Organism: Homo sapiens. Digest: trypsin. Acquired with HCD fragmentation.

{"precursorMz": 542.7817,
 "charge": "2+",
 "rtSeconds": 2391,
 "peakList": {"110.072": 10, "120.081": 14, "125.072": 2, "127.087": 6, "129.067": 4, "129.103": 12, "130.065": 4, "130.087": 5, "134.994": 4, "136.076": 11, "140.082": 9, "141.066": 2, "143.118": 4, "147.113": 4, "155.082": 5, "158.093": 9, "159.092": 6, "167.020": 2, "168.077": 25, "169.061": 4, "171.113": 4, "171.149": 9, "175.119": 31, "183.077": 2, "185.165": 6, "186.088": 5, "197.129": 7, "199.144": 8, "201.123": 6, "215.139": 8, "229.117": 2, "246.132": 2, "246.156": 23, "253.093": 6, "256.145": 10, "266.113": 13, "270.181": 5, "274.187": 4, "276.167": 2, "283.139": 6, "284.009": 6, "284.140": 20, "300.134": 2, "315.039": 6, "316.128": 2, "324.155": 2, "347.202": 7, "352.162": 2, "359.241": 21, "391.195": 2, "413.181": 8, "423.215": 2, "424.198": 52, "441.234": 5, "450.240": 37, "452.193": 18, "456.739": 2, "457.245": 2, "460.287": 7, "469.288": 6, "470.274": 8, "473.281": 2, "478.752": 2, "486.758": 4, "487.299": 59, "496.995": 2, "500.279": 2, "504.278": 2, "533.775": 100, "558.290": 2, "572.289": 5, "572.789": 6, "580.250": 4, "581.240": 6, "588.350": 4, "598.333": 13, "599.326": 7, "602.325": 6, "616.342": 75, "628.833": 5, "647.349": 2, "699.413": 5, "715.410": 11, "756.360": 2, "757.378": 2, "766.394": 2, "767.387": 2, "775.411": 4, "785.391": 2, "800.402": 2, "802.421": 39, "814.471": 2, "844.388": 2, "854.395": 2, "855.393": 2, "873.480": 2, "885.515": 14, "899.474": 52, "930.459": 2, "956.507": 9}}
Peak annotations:
- 127.087: internal-GP-28
- 155.082: internal-GP
- 158.093: a2
- 159.092: Imm-W
- 168.077: b2-18
- 169.061: b2-17
- 175.119: y1
- 186.088: b2
- 246.156: y2
- 256.145: internal-PW-28
- 266.113: b3-17
- 283.139: b3
- 284.140: internal-PW
- 316.128: internal-WE
- 359.241: y3
- 413.181: internal-PWE
- 441.234: y7-18^2
- 450.240: y7^2
- 452.193: b4-17
- 469.288: y4-18
- 470.274: y4-17
- 478.752: y8^2
- 487.299: y4
- 533.775: p-18^2
- 580.250: b5-18
- 581.240: b5-17
- 598.333: y5-18
- 616.342: y5
- 785.391: y6-17
- 802.421: y6
- 899.474: y7
First choice: QGPWEQLAR 99%
Chemical formula: C48H73N15O14; Calculated monoisotopic mass: 1083.5461 Da; Share of listed intensity explained: 63%; Bonds covered: 8 of 8; Protein: Protein phosphatase 1 regulatory subunit 15A (PPP1R15A, O75807); Organism: Homo sapiens; Measured neutral mass: 1083.549 Da; Residues whose order the peaks leave open: none